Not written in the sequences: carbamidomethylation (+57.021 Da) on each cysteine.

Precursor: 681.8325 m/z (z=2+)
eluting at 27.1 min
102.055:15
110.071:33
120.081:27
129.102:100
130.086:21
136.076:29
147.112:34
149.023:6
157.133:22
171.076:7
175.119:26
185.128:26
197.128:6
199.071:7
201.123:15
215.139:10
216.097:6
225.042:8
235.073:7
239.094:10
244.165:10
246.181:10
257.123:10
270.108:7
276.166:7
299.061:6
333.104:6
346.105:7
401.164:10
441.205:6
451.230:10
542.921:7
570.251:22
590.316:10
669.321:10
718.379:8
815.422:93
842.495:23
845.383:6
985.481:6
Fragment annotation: 147.11 y1 +K, 246.18 y2 +V, 590.32 y6, 718.38 y8 +GA, 815.42 y9 +P, 185.13 b2 +LA, 129.10 y1-H2O, 130.09 y1-NH3, 157.13 a2, 216.10 internal GAS, 102.06 immonium E
Proposed peptides:
#1 LAESM[Oxidation]PGASGAEVK (0.90)
Mods: oxidation on M5
Molecular formula: C56H95N15O22S
Theoretical neutral mass: 1361.6497 Da
Explained intensity: 50%
Bonds covered: 6 of 13
Neutral mass: 1361.650 Da
Order not fixed by the main ion series: L1-A2, E3-M5, G7-A8, S9-E12

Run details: The analysed material came from Schistosoma mansoni. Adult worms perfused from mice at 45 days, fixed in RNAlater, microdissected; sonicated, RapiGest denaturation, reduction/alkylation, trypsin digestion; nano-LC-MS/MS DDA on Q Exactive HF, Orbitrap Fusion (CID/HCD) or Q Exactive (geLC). The sample: material: male posterior third (back end); time: adult, 45 days after mouse infection; sex: male. Proteolytic enzyme: trypsin.